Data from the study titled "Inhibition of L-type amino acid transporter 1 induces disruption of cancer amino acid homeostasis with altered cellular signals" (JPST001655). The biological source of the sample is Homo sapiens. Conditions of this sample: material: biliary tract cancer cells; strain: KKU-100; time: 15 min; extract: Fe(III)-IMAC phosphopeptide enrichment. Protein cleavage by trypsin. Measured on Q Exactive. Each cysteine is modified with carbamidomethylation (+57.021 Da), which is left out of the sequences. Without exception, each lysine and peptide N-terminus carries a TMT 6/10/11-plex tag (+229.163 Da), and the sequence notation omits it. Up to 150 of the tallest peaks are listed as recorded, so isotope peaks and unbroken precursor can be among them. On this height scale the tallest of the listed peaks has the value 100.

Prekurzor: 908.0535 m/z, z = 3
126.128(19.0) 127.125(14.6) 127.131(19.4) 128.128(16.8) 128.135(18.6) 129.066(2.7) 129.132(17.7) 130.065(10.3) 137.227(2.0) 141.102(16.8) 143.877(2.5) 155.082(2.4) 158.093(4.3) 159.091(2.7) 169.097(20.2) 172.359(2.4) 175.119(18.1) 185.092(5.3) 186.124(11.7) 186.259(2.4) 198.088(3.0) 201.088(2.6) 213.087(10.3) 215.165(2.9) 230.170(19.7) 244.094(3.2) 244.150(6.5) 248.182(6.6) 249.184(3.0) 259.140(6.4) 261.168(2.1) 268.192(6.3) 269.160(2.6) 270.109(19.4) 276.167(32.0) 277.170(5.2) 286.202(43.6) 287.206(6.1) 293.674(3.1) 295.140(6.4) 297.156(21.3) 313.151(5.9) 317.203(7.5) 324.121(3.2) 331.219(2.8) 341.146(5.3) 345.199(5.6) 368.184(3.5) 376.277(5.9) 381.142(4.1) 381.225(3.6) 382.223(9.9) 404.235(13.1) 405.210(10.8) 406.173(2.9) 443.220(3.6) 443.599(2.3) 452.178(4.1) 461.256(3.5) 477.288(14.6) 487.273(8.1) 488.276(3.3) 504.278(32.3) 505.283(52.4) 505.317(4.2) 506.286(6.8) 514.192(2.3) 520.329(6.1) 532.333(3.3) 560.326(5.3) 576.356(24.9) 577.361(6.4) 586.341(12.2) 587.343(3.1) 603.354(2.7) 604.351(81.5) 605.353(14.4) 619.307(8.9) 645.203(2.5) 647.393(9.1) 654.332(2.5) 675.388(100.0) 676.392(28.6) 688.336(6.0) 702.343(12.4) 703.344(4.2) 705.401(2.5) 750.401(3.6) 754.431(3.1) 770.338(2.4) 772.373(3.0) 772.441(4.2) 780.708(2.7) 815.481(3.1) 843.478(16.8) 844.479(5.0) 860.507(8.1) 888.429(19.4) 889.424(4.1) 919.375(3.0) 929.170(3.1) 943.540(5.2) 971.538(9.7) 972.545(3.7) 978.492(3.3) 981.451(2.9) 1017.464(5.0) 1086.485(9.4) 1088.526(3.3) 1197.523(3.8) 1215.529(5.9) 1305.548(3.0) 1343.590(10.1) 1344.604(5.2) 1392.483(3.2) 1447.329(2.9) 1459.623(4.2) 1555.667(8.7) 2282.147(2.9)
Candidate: SSTVAPAQPDGAES(+79.97)EWT(+79.97)DVETR [confident, 99%]
PTMs: phosphorylation on S14 and phosphorylation on T17
Formula: C105[13C]4H171N28[15N]O48P2
Error: -0.9 ppm
Bond coverage: 13 of 21
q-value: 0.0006
Organism: Homo sapiens
Precursor neutral mass: 2721.139 Da
Residues whose order the peaks leave open: P9-T17
Peak identities: reporter ion = 126.128 | reporter ion = 127.125 | reporter ion = 127.131 | reporter ion = 128.128 | reporter ion = 128.135 | internal-GA = 129.066 | reporter ion = 129.132 | internal-AP-CO = 141.102 | y1-NH3 = 158.093 | immonium W = 159.091 | internal-AP = 169.097 | y1 = 175.119 | internal-PD-CO = 185.092 | internal-AE = 201.088 | internal-PD = 213.087 | cleaved tag = 230.170 | internal-DGA = 244.094 | y2-NH3 = 259.140 | internal-PDG = 270.109 | y2 = 276.167 | y2 iso1 = 277.170 | internal-PAQ = 297.156 | b1 = 317.203 | internal-QPD = 341.146 | b2 = 404.235 | y3 = 405.210 | a3 = 477.288 | b3-H2O = 487.273 | b3-H2O iso1 = 488.276 | y4 = 504.278 | b3 = 505.283 | b3 iso1 = 506.286 | a4 = 576.356 | a4 iso1 = 577.361 | b4-H2O = 586.341 | b4-H2O iso1 = 587.343 | b4 = 604.351 | b4 iso1 = 605.353 | y5 = 619.307 | a5 = 647.393 | b5 = 675.388 | b5 iso1 = 676.392 | y6-H3PO4 = 702.343 | y6-H3PO4 iso1 = 703.344 | b6-H2O = 754.431 | b6 = 772.441 | a7 = 815.481 | b7 = 843.478 | b7 iso1 = 844.479 | y7-H3PO4 = 888.429 | y7-H3PO4 iso1 = 889.424 | a8 = 943.540 | b8 = 971.538 | b8 iso1 = 972.545 | y8-H3PO4 = 1017.464